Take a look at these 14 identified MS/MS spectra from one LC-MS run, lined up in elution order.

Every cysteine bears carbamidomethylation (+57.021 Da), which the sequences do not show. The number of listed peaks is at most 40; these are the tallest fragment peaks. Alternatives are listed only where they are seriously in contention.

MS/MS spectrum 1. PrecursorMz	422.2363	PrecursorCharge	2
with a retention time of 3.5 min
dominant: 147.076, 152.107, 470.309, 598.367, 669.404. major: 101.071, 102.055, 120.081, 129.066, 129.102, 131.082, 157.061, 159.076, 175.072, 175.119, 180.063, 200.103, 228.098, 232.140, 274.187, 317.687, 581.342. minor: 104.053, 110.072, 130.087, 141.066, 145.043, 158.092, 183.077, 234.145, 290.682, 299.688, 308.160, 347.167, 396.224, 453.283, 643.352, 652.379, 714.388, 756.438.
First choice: SSAQK[+68.0262]VR [very strong, 99%]
PTMs: crotonylation on K5 | Cleavages seen: 6 of 6 | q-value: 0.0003 | Source protein: Large ribosomal subunit protein uL22 (rplV, P61177) | Position in protein: 12-18 | Precursor neutral mass: 842.458 Da
Fragment assignments: y1+ = 175.119 | y2+ = 274.187 | y3+ = 470.309 | y4+ = 598.367 | y4++ = 299.688 | y5+ = 669.404 | y6+ = 756.438 | b2+ = 175.072 | y1-NH3+ = 158.092 | y3-NH3+ = 453.283 | y4-NH3+ = 581.342 | y5-NH3+ = 652.379 | b2-H2O+ = 157.061 | b3-H2O+ = 228.098 | a2+ = 147.076 | int SA-CO = 131.082 | int SA-H2O = 141.066 | int SA = 159.076 | int AQ = 200.103 | int AQK[+68.0262] = 396.224 | imm. Q = 101.071

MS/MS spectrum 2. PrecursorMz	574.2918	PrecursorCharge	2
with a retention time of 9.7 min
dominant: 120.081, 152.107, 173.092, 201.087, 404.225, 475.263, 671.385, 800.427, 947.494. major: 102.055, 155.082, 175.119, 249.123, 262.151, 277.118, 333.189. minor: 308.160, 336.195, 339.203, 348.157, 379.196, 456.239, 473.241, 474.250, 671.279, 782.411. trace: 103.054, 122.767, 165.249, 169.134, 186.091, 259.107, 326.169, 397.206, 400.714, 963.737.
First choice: AEFEK[+68.0262]AAASR [very strong, 99%]
PTMs: crotonylation on K5 | Cleavages seen: 8 of 9 | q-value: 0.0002 | Source protein: Superoxide dismutase [Mn] (sodA, P66828) | Position in protein: 115-124 | Precursor neutral mass: 1146.569 Da
Fragment assignments: y1+ = 175.119 | y2+ = 262.151 | y3+ = 333.189 | y4+ = 404.225 | y5+ = 475.263 | y6+ = 671.385 | y6++ = 336.195 | y7+ = 800.427 | y7++ = 400.714 | y8+ = 947.494 | y8++ = 474.250 | b2+ = 201.087 | b3+ = 348.157 | y7-H2O+ = 782.411 | a2+ = 173.092 | int EF-CO = 249.123 | int EF-H2O = 259.107 | int EF = 277.118 | int EK[+68.0262]-H2O = 308.160 | int EK[+68.0262] = 326.169 | int K[+68.0262]AA = 339.203 | int EK[+68.0262]A-H2O = 379.196 | int EK[+68.0262]A = 397.206 | int FEK[+68.0262] = 473.241 | imm. E = 102.055 | imm. F = 120.081

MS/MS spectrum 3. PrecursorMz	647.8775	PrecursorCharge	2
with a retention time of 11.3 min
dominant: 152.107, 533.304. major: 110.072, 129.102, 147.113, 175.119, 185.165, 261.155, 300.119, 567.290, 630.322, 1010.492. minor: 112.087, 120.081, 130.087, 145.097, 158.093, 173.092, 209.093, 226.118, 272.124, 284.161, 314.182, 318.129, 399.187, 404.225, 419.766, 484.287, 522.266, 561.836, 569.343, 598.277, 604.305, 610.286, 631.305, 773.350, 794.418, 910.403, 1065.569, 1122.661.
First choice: TAGGK[+68.0262]DLRPALK [strong, 90%]
PTMs: crotonylation on K5 | Cleavages seen: 3 of 11 | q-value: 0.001 | Source protein: DNA-directed RNA polymerase subunit beta' (rpoC, P0A8T8) | Position in protein: 1068-1079 | Precursor neutral mass: 1293.740 Da
Fragment assignments: y1+ = 147.113 | y10+ = 1122.661 | y10++ = 561.836 | b2+ = 173.092 | b6+ = 598.277 | y1-H2O+ = 129.102 | y1-NH3+ = 130.087 | a2+ = 145.097 | imm. R-NH3 = 112.087

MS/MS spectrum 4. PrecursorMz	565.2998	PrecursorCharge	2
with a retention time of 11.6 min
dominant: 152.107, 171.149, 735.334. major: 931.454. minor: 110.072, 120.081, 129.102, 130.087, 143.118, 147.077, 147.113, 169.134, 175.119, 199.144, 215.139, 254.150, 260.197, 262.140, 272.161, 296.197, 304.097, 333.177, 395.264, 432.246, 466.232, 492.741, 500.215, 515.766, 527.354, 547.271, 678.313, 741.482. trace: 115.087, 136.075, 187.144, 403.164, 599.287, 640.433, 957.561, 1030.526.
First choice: VVK[+68.0262]GMDVADK [very strong, 99%]
PTMs: crotonylation on K3 | Cleavages seen: 9 of 9 | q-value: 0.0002 | Source protein: Peptidyl-prolyl cis-trans isomerase A (ppiA, P0AFL5) | Position in protein: 152-161 | Precursor neutral mass: 1128.585 Da
Fragment assignments: y1+ = 147.113 | y2+ = 262.140 | y3+ = 333.177 | y4+ = 432.246 | y5+ = 547.271 | y6+ = 678.313 | y7+ = 735.334 | y8+ = 931.454 | y8++ = 466.232 | y9+ = 1030.526 | y9++ = 515.766 | b2+ = 199.144 | b3+ = 395.264 | y1-H2O+ = 129.102 | y1-NH3+ = 130.087 | a2+ = 171.149 | int K[+68.0262]G = 254.150 | int VK[+68.0262] = 296.197 | int GMD = 304.097 | int GMDV = 403.164 | int K[+68.0262]GMD = 500.215

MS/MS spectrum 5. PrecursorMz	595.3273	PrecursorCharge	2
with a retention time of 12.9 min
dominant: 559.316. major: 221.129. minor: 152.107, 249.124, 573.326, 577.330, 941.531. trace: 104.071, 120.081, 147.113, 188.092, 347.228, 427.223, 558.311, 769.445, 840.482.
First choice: TFTAK[+68.0262]PETVK [very strong, 99%]
PTMs: crotonylation on K5 | Cleavages seen: 6 of 9 | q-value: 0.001 | Source protein: Large ribosomal subunit protein uL13 (rplM, P0AA12) | Position in protein: 3-12 | Precursor neutral mass: 1188.640 Da
Fragment assignments: y1+ = 147.113 | y3+ = 347.228 | y5+ = 573.326 | y6+ = 769.445 | y7+ = 840.482 | y8+ = 941.531 | b2+ = 249.124 | a2+ = 221.129 | int PETV = 427.223 | imm. F = 120.081

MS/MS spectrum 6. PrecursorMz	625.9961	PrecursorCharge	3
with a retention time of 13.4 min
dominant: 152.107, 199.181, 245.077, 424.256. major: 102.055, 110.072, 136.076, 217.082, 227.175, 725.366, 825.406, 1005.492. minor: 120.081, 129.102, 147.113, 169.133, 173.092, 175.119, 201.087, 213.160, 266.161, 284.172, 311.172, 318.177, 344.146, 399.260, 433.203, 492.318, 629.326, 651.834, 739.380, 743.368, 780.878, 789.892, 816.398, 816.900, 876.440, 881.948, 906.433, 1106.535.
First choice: LLAEFK[+68.0262]TEHAQQQHK [very strong, 99%]
PTMs: crotonylation on K6 | Cleavages seen: 11 of 14 | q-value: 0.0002 | Source protein: tRNA (guanine-N(1)-)-methyltransferase (trmD, P0A875) | Position in protein: 236-250 | Precursor neutral mass: 1874.966 Da
Fragment assignments: y1+ = 147.113 | y2+ = 284.172 | y6+ = 739.380 | y7+ = 876.440 | y8+ = 1005.492 | y9+ = 1106.535 | y10++ = 651.834 | y11++ = 725.366 | y12++ = 789.892 | y13++ = 825.406 | y14++ = 881.948 | b2+ = 227.175 | y1-H2O+ = 129.102 | y2-H2O+ = 266.161 | y12-H2O++ = 780.878 | y13-H2O++ = 816.398 | y13-NH3++ = 816.900 | a2+ = 199.181 | int AE-CO = 173.092 | int AE = 201.087 | imm. E = 102.055 | imm. H = 110.072 | imm. F = 120.081

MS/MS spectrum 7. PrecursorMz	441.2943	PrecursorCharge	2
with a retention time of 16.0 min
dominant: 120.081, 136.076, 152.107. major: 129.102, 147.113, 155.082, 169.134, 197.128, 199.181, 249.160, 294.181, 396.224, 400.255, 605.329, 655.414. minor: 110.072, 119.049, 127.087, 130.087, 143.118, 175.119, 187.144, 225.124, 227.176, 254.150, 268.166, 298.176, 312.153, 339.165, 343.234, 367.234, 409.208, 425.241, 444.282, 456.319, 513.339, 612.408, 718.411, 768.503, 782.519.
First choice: LLAQK[+68.0262]LK [strong, 95%]
PTMs: crotonylation on K5 | Cleavages seen: 4 of 6 | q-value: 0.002 | Precursor neutral mass: 880.574 Da
Fragment assignments: y1+ = 147.113 | y3+ = 456.319 | y5+ = 655.414 | y6+ = 768.503 | b2+ = 227.176 | y1-H2O+ = 129.102 | y1-NH3+ = 130.087 | a2+ = 199.181

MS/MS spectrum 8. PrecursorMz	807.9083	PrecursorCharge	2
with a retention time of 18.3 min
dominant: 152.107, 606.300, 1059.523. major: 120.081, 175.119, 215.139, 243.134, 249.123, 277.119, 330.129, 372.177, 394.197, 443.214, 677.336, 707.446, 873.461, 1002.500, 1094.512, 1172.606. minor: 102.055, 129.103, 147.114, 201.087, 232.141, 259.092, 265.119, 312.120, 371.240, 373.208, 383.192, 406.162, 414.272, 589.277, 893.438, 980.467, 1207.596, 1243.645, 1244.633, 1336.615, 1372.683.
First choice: IEEALGEK[+68.0262]APYNGR [very strong, 99%]
PTMs: crotonylation on K8 | Cleavages seen: 10 of 13 | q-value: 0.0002 | Source protein: Enolase (eno, P0A6Q1) | Position in protein: 412-425 | Precursor neutral mass: 1613.802 Da
Fragment assignments: y1+ = 175.119 | y2+ = 232.141 | y5+ = 606.300 | y6+ = 677.336 | y7+ = 873.461 | y8+ = 1002.500 | y9+ = 1059.523 | y10+ = 1172.606 | y11+ = 1243.645 | y12+ = 1372.683 | b2+ = 243.134 | b3+ = 372.177 | b4+ = 443.214 | y5-NH3+ = 589.277 | a2+ = 215.139 | int EA = 201.087 | int EE = 259.092 | int EEA-H2O = 312.120 | int EEA = 330.129 | int GEK[+68.0262] = 383.192 | imm. E = 102.055

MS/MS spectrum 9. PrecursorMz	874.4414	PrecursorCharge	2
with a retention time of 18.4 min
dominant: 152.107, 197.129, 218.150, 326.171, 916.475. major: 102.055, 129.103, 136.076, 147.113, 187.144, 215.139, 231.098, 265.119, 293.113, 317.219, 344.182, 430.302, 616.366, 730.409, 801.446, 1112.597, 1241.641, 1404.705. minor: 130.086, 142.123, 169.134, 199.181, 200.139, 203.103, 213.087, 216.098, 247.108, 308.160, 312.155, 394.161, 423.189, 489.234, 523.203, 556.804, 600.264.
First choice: ITEYEK[+68.0262]DANGELVAK [very strong, 99%]
PTMs: crotonylation on K6 | Cleavages seen: 12 of 14 | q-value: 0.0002 | Source protein: DNA-directed RNA polymerase subunit beta' (rpoC, P0A8T8) | Position in protein: 552-566 | Precursor neutral mass: 1746.868 Da
Fragment assignments: y1+ = 147.113 | y2+ = 218.150 | y3+ = 317.219 | y4+ = 430.302 | y6+ = 616.366 | y7+ = 730.409 | y8+ = 801.446 | y9+ = 916.475 | y10+ = 1112.597 | y10++ = 556.804 | y11+ = 1241.641 | y12+ = 1404.705 | b2+ = 215.139 | b3+ = 344.182 | y1-H2O+ = 129.103 | y1-NH3+ = 130.086 | y2-H2O+ = 200.139 | b2-H2O+ = 197.129 | b3-H2O+ = 326.171 | b4-H2O+ = 489.234 | a2+ = 187.144 | int TE-CO = 203.103 | int TE-H2O = 213.087 | int TE = 231.098 | int EY-CO = 265.119 | int EY = 293.113 | int K[+68.0262]D = 312.155 | int TEY = 394.161 | int TEYE = 523.203 | imm. E = 102.055 | imm. Y = 136.076

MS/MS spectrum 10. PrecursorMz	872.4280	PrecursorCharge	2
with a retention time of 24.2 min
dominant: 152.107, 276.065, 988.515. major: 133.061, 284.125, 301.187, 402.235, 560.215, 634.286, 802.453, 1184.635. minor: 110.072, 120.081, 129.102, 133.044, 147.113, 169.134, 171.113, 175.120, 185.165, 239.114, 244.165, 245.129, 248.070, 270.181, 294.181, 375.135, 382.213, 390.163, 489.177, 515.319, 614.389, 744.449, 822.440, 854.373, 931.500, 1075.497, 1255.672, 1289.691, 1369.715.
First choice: DCVNAK[+68.0262]GEGMVLTGPK [very strong, 99%]
PTMs: crotonylation on K6 | Cleavages seen: 13 of 15 | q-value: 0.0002 | Source protein: DNA-directed RNA polymerase subunit beta' (rpoC, P0A8T8) | Position in protein: 516-531 | Precursor neutral mass: 1742.841 Da
Fragment assignments: y1+ = 147.113 | y2+ = 244.165 | y3+ = 301.187 | y4+ = 402.235 | y5+ = 515.319 | y6+ = 614.389 | y8+ = 802.453 | y9+ = 931.500 | y10+ = 988.515 | y11+ = 1184.635 | y12+ = 1255.672 | y13+ = 1369.715 | b2+ = 276.065 | b3+ = 375.135 | b4+ = 489.177 | b5+ = 560.215 | y1-H2O+ = 129.102 | a2+ = 248.070 | imm. C(cam) = 133.044

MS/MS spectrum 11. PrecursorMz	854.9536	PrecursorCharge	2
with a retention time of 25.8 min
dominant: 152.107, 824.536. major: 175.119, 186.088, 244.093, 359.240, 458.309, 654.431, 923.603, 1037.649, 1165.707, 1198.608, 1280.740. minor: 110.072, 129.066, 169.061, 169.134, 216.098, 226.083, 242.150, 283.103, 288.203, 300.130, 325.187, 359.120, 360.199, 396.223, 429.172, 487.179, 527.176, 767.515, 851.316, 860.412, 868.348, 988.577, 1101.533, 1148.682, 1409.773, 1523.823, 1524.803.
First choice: GQNEDQNVGIK[+68.0262]VALR [very strong, 99%]
PTMs: crotonylation on K11 | Cleavages seen: 13 of 14 | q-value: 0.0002 | Source protein: Chaperonin GroEL (groEL, P0A6F7) | Position in protein: 431-445 | Precursor neutral mass: 1707.893 Da
Fragment assignments: y1+ = 175.119 | y2+ = 288.203 | y3+ = 359.240 | y4+ = 458.309 | y5+ = 654.431 | y6+ = 767.515 | y7+ = 824.536 | y8+ = 923.603 | y9+ = 1037.649 | y10+ = 1165.707 | y11+ = 1280.740 | y12+ = 1409.773 | y13+ = 1523.823 | b2+ = 186.088 | b3+ = 300.130 | b4+ = 429.172 | y10-NH3+ = 1148.682 | b2-NH3+ = 169.061 | b3-NH3+ = 283.103 | b5-NH3+ = 527.176 | b8-NH3+ = 868.348 | int NE-CO = 216.098 | int NE-H2O = 226.083 | int NE = 244.093 | int NED = 359.120 | int QNED = 487.179

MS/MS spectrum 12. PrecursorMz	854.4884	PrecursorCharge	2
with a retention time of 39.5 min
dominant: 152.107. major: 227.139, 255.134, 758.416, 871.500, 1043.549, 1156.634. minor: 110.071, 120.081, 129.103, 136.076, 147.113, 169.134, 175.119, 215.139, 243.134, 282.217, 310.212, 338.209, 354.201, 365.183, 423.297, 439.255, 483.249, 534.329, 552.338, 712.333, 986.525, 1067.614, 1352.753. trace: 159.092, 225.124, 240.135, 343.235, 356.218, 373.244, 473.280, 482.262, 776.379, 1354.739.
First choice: ELLK[+68.0262]LGDLPTSGQIR [very strong, 99%]
PTMs: crotonylation on K4 | Cleavages seen: 9 of 14 | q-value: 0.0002 | Source protein: DNA-directed RNA polymerase subunit beta (rpoB, P0A8V4) | Position in protein: 1197-1211 | Precursor neutral mass: 1706.962 Da
Fragment assignments: y1+ = 175.119 | y4+ = 473.280 | y7+ = 758.416 | y8+ = 871.500 | y9+ = 986.525 | y10+ = 1043.549 | y11+ = 1156.634 | y12+ = 1352.753 | b2+ = 243.134 | b3+ = 356.218 | b4+ = 552.338 | b2-H2O+ = 225.124 | b3-H2O+ = 338.209 | b4-H2O+ = 534.329 | a2+ = 215.139 | int LK[+68.0262]-CO = 282.217 | int LK[+68.0262] = 310.212 | int LLK[+68.0262] = 423.297 | int K[+68.0262]LGD = 482.262

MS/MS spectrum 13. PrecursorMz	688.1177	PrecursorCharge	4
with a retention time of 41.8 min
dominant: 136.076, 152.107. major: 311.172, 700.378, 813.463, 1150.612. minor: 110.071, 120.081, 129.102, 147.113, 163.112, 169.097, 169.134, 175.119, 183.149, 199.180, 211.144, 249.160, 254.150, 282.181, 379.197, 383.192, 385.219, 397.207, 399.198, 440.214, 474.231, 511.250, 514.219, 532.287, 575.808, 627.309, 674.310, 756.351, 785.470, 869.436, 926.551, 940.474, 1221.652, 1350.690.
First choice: AANKFPAIIYGGK[+68.0262]EAPLAIELDHDK [very strong, 99%]
PTMs: crotonylation on K13 | Cleavages seen: 14 of 24 | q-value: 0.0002 | Source protein: Large ribosomal subunit protein bL25 (rplY, Q8XE69) | Position in protein: 22-46 | Precursor neutral mass: 2748.442 Da
Fragment assignments: y1+ = 147.113 | y3+ = 399.198 | y5+ = 627.309 | y6+ = 756.351 | y7+ = 869.436 | y8+ = 940.474 | y10+ = 1150.612 | y10++ = 575.808 | y11+ = 1221.652 | y12+ = 1350.690 | b4+ = 385.219 | b5+ = 532.287 | b7+ = 700.378 | b8+ = 813.463 | b9+ = 926.551 | y1-H2O+ = 129.102 | a8+ = 785.470 | int PA = 169.097 | int PL-CO = 183.149 | int PL = 211.144 | int GK[+68.0262] = 254.150 | int PAI = 282.181 | int GGK[+68.0262] = 311.172 | int K[+68.0262]EA-H2O = 379.197 | int GK[+68.0262]E = 383.192 | int K[+68.0262]EA = 397.207 | int GGK[+68.0262]E = 440.214 | imm. H = 110.071 | imm. F = 120.081 | imm. Y = 136.076

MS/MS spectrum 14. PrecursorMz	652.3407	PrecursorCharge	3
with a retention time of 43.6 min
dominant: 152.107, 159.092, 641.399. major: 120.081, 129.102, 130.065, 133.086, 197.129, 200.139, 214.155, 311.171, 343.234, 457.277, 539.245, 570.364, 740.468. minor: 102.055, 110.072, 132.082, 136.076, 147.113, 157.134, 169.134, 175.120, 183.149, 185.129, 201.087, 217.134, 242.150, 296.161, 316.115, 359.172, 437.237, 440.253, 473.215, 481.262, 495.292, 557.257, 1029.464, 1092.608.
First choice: QLAEDPFNNWVALNK[+68.0262]K [very strong, 99%]
PTMs: crotonylation on K15 | Cleavages seen: 9 of 15 | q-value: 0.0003 | Source protein: Small ribosomal subunit protein bS1 (rpsA, P0AG69) | Position in protein: 435-450 | Precursor neutral mass: 1954.000 Da
Fragment assignments: y1+ = 147.113 | y2+ = 343.234 | y3+ = 457.277 | y4+ = 570.364 | y5+ = 641.399 | y6+ = 740.468 | b2+ = 242.150 | b5+ = 557.257 | b9+ = 1029.464 | y1-H2O+ = 129.102 | y3-NH3+ = 440.253 | b3-NH3+ = 296.161 | b5-H2O+ = 539.245 | a2+ = 214.155 | int LA-CO = 157.134 | int LA = 185.129 | int AE = 201.087 | int NK[+68.0262] = 311.171 | int AED = 316.115 | int PFN = 359.172 | int PFNN = 473.215 | int ALNK[+68.0262] = 495.292 | imm. E = 102.055 | imm. F = 120.081 | imm. W = 159.092

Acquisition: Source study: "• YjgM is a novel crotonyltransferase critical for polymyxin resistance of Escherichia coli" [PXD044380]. The biological material was derived from Escherichia coli. Sample details: material: whole-cell protein; genotype: wild type; extract: crotonyl-lysine peptide enrichment. Digest: trypsin. The measurements used Q Exactive as the mass spectrometer and HCD for fragmentation.